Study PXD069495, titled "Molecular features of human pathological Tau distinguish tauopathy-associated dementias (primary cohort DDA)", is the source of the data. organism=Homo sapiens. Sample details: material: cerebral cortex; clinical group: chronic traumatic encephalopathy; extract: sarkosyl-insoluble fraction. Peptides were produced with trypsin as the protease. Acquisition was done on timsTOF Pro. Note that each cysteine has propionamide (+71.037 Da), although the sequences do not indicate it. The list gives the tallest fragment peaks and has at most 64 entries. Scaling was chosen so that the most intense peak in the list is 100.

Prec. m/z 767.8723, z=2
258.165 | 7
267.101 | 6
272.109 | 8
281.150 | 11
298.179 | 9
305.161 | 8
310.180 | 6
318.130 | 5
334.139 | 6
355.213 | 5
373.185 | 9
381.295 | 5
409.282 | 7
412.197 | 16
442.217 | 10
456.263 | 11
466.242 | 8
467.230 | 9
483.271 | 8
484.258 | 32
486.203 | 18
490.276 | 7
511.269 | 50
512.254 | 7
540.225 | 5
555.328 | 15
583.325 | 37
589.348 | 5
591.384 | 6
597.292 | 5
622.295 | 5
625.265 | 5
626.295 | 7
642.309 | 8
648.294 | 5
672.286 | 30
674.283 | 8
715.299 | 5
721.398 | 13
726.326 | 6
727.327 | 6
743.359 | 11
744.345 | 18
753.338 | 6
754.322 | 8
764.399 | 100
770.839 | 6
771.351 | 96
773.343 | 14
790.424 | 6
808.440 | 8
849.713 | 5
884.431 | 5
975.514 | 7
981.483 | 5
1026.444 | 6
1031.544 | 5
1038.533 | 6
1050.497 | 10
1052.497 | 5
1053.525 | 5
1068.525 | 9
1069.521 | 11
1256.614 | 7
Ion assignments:
281.150	y2
467.230	y3
764.399	y6
486.203	b4
672.286	b5
771.351	b6
981.483	b8
1068.525	b9
1031.544	y8-H2O
753.338	b6-H2O
754.322	b6-NH3
743.359	a6
298.179	int PIS
412.197	int PQW
484.258	int PISW
511.269	int PQWV
583.325	int PISWV
1069.521	b9 M+1
First choice: MEPQWVPISWVY
Confidence: 99%
Alternatives: none found
Formula: C75H103N15O18S
Backbone bonds with an ion: 6 of 11
Protein match: Protein PALS2 (PALS2, Q9NZW5)
Location: 529-540
Species: Homo sapiens
Measured neutral mass: 1533.730 Da
Order not shown by the fragments: M1-Q4, P7-I8, V11-Y12